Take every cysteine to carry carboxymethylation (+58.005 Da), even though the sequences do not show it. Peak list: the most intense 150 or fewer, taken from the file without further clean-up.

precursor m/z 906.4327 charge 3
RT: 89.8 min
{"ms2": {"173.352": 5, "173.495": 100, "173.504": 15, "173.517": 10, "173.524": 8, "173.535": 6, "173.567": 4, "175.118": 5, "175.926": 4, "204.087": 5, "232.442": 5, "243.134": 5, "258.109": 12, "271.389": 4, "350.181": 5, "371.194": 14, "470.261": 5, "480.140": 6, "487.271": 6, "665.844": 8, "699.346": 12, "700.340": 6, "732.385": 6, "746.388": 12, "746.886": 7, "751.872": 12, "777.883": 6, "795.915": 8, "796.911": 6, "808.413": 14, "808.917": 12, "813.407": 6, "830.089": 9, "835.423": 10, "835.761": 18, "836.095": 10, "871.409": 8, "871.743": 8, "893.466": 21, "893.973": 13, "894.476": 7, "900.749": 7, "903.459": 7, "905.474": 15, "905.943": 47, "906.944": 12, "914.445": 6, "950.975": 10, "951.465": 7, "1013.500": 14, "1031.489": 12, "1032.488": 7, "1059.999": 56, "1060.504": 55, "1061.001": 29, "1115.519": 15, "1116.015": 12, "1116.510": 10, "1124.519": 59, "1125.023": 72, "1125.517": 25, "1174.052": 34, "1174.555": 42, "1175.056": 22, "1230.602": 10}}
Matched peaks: y1 = 175.118; int(EL) = 243.134; b3 = 258.109; b4 = 371.194; b5 = 470.261; y11++ = 665.844; y13++ = 751.872; y14++ = 808.413; y14++ M+1 = 808.917; y16++ = 893.466; y16++ M+1 = 893.973; y16++ M+2 = 894.476; parent-NH3+++ = 900.749; y17++ = 950.975; y18++ = 1031.489; y19++ = 1059.999; y19++ M+1 = 1060.504; y19++ M+2 = 1061.001; y20-H2O++ = 1115.519; y20-H2O++ M+1 = 1116.015; y20-H2O++ M+2 = 1116.510; y20++ = 1124.519; y20++ M+1 = 1125.023; y20++ M+2 = 1125.517; y21++ = 1174.052; y21++ M+1 = 1174.555; y21++ M+2 = 1175.056; y22++ = 1230.602
Candidate peptides:
1) GAELVEGCDGILGDNFRPTQPLSDR (prob. 90%)
Modifications: only the fixed ones
Molecular formula: C114H181N33O42S
Precursor mass error: +0.0 ppm
Matched intensity: 58%
Bonds covered: 11 of 24
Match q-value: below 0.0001
From protein: Carbonic anhydrase-related protein (CA8, A0A8D1MS66)
Location: 260-284
Observed mass: 2716.276 Da
Residues whose order the peaks leave open: G1-E3, G10-I11, G13-D14, N15-D24

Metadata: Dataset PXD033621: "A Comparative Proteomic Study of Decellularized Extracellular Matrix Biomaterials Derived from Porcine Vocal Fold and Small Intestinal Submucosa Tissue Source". Source organism: Sus scrofa. Protein digestion was performed with trypsin. MS used: Orbitrap Fusion.